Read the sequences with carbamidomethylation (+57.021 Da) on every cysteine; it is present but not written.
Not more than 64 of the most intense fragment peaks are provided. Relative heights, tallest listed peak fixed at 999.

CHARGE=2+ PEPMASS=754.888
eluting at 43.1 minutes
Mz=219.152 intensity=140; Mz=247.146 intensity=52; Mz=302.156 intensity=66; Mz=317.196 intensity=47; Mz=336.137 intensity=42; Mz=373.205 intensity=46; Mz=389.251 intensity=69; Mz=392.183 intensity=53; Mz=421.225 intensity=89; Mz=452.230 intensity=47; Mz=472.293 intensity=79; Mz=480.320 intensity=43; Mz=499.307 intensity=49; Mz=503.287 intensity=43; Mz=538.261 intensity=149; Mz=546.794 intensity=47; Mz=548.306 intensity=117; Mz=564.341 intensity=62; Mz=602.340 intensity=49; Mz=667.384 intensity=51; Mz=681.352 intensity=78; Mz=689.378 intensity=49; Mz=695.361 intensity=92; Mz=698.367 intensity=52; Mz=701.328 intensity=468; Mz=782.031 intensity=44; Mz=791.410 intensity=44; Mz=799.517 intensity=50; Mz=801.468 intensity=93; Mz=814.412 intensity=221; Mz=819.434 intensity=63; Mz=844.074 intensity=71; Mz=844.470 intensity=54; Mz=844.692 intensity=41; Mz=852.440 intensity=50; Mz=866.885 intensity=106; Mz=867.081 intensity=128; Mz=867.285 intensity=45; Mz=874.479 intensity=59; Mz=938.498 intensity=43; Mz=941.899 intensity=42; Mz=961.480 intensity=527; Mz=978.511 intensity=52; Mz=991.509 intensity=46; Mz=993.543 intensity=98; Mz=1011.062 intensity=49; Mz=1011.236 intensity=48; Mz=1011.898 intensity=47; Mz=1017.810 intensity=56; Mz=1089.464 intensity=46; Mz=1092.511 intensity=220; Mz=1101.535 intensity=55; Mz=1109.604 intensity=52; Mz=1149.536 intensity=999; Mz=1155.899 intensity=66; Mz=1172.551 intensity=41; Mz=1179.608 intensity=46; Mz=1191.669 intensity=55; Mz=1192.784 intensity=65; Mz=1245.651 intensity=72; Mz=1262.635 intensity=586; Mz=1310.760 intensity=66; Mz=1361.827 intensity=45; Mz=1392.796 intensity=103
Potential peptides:
* VFLGMFLYEYAR | 0.99
Modifications: none | Monoisotopic mass: 1507.7534 Da | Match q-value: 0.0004 | Source protein: Albumin (ALB, P02768) | Position in protein: 349-360 | Taxon: Homo sapiens | Neutral mass: 1507.761 Da | Order not shown by the fragments: V1-F2, E9-R12
What each peak is: y4 at 538.261 | y5 at 701.328 | y6 at 814.412 | y7 at 961.480 | y8 at 1092.511 | y9 at 1149.536 | y10 at 1262.635 | b2 at 247.146 | b6 at 695.361 | a2 at 219.152 | internal LGM at 302.156 | internal GMF at 336.137

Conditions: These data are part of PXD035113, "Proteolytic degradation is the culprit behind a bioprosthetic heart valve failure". The sample is from Homo sapiens. Proteolysis was carried out with trypsin. Spectra from maXis.